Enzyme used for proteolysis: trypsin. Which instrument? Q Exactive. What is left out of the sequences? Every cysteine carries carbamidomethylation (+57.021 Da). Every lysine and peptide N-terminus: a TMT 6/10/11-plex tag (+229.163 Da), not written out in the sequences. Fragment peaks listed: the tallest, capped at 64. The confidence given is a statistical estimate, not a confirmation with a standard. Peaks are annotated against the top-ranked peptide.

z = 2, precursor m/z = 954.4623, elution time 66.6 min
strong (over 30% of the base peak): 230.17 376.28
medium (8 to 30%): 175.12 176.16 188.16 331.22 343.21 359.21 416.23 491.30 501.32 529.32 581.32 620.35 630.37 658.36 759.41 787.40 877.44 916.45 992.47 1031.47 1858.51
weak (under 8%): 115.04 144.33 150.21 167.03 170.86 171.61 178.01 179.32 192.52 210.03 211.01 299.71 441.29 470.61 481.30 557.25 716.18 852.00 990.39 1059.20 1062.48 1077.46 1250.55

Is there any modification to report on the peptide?
None.

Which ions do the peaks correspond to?
m/z 376.28: y1
m/z 491.30: y2
m/z 620.35: y3
m/z 877.44: y5
m/z 992.47: y6
m/z 1250.55: y8
m/z 359.21: b1
m/z 416.23: b2
m/z 529.32: b3
m/z 658.36: b4
m/z 787.40: b5
m/z 916.45: b6
m/z 1031.47: b7
m/z 331.22: a1
m/z 501.32: a3
m/z 630.37: a4
m/z 759.41: a5
m/z 230.17: whole tag

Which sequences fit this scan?
EGIEEEDQEEDK (confidence 0.99)